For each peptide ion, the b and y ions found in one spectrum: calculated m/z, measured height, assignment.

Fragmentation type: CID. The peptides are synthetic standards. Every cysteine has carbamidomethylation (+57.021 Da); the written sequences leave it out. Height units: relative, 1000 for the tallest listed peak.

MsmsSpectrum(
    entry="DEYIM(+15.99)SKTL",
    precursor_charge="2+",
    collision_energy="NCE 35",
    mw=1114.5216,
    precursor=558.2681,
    x=np.array([233.150,245.077,298.160,361.245,408.140,436.233,448.277,492.721,500.755,521.224,595.312,668.260,708.396,755.292,871.459,883.387,984.434,1000.502]),
    h=np.array([265,226,18,36,176,328,130,1000,98,158,227,129,165,100,302,460,441,3]),
    ion=["y2","b2","y5++","y3","b3","y7++","y4","b8++","y8++","b4","y5","b5","y6","b6","y7","b7","b8","y8"]
)

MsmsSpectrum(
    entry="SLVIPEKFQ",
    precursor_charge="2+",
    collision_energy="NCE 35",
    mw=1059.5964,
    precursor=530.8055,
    x=np.array([201.123,276.145,294.145,300.192,324.671,381.213,384.237,413.276,422.240,430.747,457.771,487.289,510.329,551.282,639.371,648.335,761.419,767.466,860.488,914.535]),
    h=np.array([146,2,8,483,37,16,19,577,26,50,45,6,10,9,6,1000,233,20,128,78]),
    ion=["b2","y4++","y2","b3","y5++","y6++","b7++","b4","y3","y7++","b8++","y8++","b5","y4","b6","y5","y6","b7","y7","b8"]
)

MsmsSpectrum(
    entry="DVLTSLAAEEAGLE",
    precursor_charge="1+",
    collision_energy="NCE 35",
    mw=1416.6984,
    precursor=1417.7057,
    x=np.array([429.234,516.266,518.246,629.350,647.288,700.388,718.325,771.425,789.362,900.467,902.447,989.479,1029.510,1090.526,1100.547,1157.568,1203.610,1270.652,1302.679]),
    h=np.array([1,3,2,13,5,41,17,62,16,102,7,15,151,13,265,500,13,1000,4]),
    ion=["b4","b5","y5","b6","y6","b7","y7","b8","y8","b9","y9","y10","b10","y11","b11","b12","y12","b13","y13"]
)

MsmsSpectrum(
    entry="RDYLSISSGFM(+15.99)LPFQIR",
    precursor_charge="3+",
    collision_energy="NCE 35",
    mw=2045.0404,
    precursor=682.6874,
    x=np.array([272.135,282.169,288.203,318.161,330.695,374.703,387.237,416.262,418.219,435.199,460.755,490.246,534.289,548.283,562.800,563.330,563.780,606.316,635.315,637.298,649.832,660.383,693.840,706.374,742.366,748.399,749.890,773.467,806.432,835.431,879.930,887.963,920.502,922.463,936.472,945.477,979.484,1067.571,1124.592,1126.553,1211.624,1273.588,1298.656,1386.672,1411.740,1483.725]),
    h=np.array([13,6,68,7,132,22,68,60,49,30,131,23,127,133,108,167,167,188,123,314,122,1000,138,53,38,218,111,242,44,129,93,54,225,116,325,35,107,28,42,53,24,41,13,68,1,1]),
    ion=["b2","y4++","y2","b5++","y5++","b6++","y6++","y3","b7++","b3","y7++","b9++","y8++","b4","y9++","y4","b10++","y10++","b5","b11++","y11++","y5","b12++","y12++","b13++","b6","y13++","y6","y14++","b7","b15++","y15++","y7","b8","b16++","y16++","b9","y8","y9","b10","y10","b11","y11","b12","y12","b13"]
)

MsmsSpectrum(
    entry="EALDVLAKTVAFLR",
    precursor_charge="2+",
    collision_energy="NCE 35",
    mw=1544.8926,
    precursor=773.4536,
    x=np.array([288.203,314.171,417.763,420.745,429.198,435.271,453.282,471.269,506.309,528.266,556.322,559.358,605.377,616.872,629.856,641.350,673.414,686.398,706.425,708.932,712.388,834.520,840.483,905.557,941.530,1018.641,1040.599,1111.636,1117.709,1232.736,1258.704,1345.820,1371.788,1416.857]),
    h=np.array([23,25,6,2,86,95,26,7,213,145,2,369,221,172,4,92,238,6,832,145,105,673,24,1000,71,894,28,35,166,131,12,14,21,2]),
    ion=["y2","b3","y7++","b8++","b4","y3","y8++","b9++","y4","b5","b11++","y10++","y5","y11++","b12++","b6","y12++","b13++","y6","y13++","b7","y7","b8","y8","b9","y9","b10","b11","y10","y11","b12","y12","b13","y13"]
)

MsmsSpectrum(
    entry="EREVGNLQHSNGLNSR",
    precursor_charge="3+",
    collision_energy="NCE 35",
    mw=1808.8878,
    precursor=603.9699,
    x=np.array([175.119,208.100,245.143,262.151,273.653,286.145,286.151,330.675,343.167,374.191,376.194,399.709,415.194,442.720,463.738,489.278,506.750,514.262,532.268,546.299,563.292,571.283,575.784,620.313,632.805,648.824,660.342,661.316,685.326,698.358,717.858,747.374,762.879,774.879,798.410,840.930,884.433,926.469,1012.492,1063.528,1125.576,1150.560]),
    h=np.array([9,5,9,16,1,31,31,8,12,9,66,69,29,645,25,131,42,68,417,241,78,55,361,13,126,76,467,206,301,66,86,1000,92,76,243,1,624,748,65,11,2,5]),
    ion=["y1","b3++","y4++","y2","y5++","b5++","b2","y6++","b6++","y7++","y3","b7++","b3","y8++","b8++","y4","y9++","b4","b9++","y5","y10++","b5","b10++","y11++","b11++","y12++","y6","b12++","b6","y13++","b13++","y7","y14++","b14++","b7","y15++","y8","b8","y9","b9","y10","b10"]
)

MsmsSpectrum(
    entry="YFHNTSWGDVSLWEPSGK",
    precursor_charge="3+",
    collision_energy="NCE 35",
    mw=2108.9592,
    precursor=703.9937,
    x=np.array([204.134,259.134,281.624,291.166,311.139,332.148,352.174,388.219,408.716,448.198,452.232,468.704,497.214,501.766,517.262,554.728,559.280,562.241,604.262,647.778,663.289,703.341,724.346,750.321,774.870,797.360,816.425,831.892,861.881,900.421,903.457,910.407,936.400,953.923,973.955,982.434,993.421,1002.525,1108.448,1117.552,1174.574,1207.517,1294.549,1407.633,1447.685]),
    h=np.array([15,1,1,50,4,1,62,1000,79,11,48,18,6,51,424,224,17,12,509,302,38,1,16,28,29,299,310,7,630,7,690,32,56,110,8,44,19,38,99,21,22,88,41,31,1]),
    ion=["y2","y5++","b4++","y3","b2","b5++","y6++","y4","y7++","b3","y8++","b7++","b8++","y9++","y5","b9++","y10++","b4","b10++","b11++","b5","y6","y13++","b6","y14++","b13++","y7","y15++","b14++","y16++","y8","b15++","b7","b16++","y17++","b17++","b8","y9","b9","y10","y11","b10","b11","b12","y13"]
)

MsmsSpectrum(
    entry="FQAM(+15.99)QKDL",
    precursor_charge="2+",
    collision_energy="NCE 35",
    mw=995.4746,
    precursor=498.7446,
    x=np.array([247.129,252.145,276.134,325.663,347.171,375.684,433.197,494.207,503.282,622.265,650.318,721.355,750.360,849.413,865.387]),
    h=np.array([101,1,524,2,128,130,955,1,52,70,155,1000,125,33,90]),
    ion=["y2","y4++","b2","y5++","b3","b6++","b7++","b4","y4","b5","y5","y6","b6","y7","b7"]
)